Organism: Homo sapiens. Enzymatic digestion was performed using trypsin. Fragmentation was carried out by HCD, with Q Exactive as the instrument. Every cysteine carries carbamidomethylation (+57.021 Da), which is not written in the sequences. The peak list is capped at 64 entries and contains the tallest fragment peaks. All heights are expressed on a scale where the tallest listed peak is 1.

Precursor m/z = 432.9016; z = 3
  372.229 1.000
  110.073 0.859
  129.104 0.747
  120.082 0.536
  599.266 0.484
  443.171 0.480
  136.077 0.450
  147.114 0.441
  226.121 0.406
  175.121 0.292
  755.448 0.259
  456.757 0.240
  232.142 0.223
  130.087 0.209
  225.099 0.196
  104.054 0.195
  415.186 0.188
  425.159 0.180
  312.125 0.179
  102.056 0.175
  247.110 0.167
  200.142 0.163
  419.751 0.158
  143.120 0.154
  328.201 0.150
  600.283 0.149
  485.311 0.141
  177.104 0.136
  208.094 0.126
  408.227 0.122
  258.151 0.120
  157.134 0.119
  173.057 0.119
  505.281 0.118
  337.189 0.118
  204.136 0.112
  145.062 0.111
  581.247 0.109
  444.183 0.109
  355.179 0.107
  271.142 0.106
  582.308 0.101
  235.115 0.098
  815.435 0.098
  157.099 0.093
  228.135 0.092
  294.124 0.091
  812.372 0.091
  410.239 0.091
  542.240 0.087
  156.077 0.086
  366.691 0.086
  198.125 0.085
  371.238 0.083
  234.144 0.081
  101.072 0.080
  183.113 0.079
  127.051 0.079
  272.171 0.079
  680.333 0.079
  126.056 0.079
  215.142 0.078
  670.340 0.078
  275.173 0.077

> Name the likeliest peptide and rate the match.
{"HSSMVGVNLPQK": "firm"}

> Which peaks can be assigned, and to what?
imm. Q (101.072), imm. M (104.054), imm. H (110.073), y1-H2O (129.104), y1-NH3 (130.087), y1 (147.114), int(VG) (157.099), int(PQ-CO) (198.125), int(NL-CO) (200.142), b2 (225.099), int(PQ) (226.121), int(NL) (228.135), int(GVN) (271.142), y2 (275.173), b3-H2O (294.124), b3 (312.125), y3 (372.229), b4-H2O (425.159), b4 (443.171), y4 (485.311), b5 (542.240), b6-H2O (581.247), b6 (599.266), y7 (755.448), b8 (812.372)

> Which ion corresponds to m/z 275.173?
Identity of m/z 275.173: y2 - the last 2 residues (QK), charge 1+.

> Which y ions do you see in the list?
y1, y2, y3, y4 and y7.

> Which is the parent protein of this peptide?
Phosphoglycerate kinase 1 (PGK1, P00558), residues 173 to 184.

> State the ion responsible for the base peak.
The signal at m/z 372.229 corresponds to y3, namely the last 3 residues (PQK), charge 1+.